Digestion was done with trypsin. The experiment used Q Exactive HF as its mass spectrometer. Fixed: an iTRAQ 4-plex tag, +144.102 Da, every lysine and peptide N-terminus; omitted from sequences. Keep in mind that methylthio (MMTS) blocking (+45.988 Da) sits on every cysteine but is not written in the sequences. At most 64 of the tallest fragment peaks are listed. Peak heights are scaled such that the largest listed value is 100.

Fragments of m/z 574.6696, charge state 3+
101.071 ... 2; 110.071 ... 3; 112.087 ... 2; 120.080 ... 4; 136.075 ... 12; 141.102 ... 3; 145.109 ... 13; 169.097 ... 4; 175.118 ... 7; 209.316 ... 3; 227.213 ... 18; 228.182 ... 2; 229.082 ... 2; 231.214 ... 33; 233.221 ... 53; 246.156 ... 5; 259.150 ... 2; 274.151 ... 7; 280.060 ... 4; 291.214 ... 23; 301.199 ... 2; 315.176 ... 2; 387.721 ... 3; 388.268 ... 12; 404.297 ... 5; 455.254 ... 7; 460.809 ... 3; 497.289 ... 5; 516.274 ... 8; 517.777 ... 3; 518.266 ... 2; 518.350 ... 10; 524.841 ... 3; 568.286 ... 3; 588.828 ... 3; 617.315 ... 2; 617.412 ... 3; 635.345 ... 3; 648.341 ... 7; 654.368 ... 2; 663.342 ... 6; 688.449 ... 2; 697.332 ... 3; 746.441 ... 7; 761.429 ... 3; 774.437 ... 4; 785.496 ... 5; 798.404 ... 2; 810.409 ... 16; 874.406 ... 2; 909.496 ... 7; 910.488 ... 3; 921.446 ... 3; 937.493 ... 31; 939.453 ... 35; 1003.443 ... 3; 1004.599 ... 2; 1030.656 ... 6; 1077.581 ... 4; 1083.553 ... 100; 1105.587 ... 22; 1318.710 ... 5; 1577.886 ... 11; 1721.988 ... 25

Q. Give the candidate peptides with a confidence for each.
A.
#1 NVRPYYPAVNIK - confident

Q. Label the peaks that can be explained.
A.
y1: 291.214
y2: 404.297
y4: 617.412
y5: 688.449
y6: 785.496
b1: 259.150
b5: 774.437
b5(2+): 387.721
b6: 937.493
b7(2+): 517.777
b8: 1105.587
b10: 1318.710
b3-NH3: 497.289
a5: 746.441
precursor: 1721.988
imm. R-NH3: 112.087
imm. Y: 136.075
whole tag: 145.109

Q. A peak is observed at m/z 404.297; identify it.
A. The m/z 404.297 peak is y2, meaning the last 2 residues (IK), charge 1+.